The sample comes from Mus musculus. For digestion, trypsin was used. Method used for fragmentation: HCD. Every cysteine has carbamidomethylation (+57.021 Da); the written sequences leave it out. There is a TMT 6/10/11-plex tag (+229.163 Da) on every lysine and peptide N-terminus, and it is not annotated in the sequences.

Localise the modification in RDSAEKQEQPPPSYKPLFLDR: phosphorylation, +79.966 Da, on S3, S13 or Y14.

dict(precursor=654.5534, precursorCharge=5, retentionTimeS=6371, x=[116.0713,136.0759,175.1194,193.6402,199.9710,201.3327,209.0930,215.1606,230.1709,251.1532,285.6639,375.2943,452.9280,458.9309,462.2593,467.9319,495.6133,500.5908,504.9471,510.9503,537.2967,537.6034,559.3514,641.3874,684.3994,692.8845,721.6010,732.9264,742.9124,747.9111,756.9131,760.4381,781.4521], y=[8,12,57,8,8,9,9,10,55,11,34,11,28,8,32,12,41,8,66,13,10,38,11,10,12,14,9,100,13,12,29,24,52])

A modification at S3 accounts for b9³⁺ at 537.6034, y10²⁺ at 732.9264 and y11²⁺ at 781.4521, whereas one at S13 does not. b9³⁺ at 537.6034, y10²⁺ at 732.9264 and y11²⁺ at 781.4521 can be explained by S3 but not by Y14. Result: site S3, RDS(ph)AEKQEQPPPSYKPLFLDR.

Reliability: very strong, 99%
Labelled peaks: [(136.08, "imm Y"), (175.12, "y1"), (193.64, "b1²⁺"), (230.17, "intact tag"), (251.15, "b2²⁺"), (285.66, "b3-H3PO4²⁺"), (537.60, "b9³⁺"), (559.35, "y7²⁺"), (684.40, "y9²⁺"), (692.88, "b8-H3PO4²⁺"), (732.93, "y10²⁺"), (756.91, "b9-H3PO4²⁺"), (760.44, "y6"), (781.45, "y11²⁺")]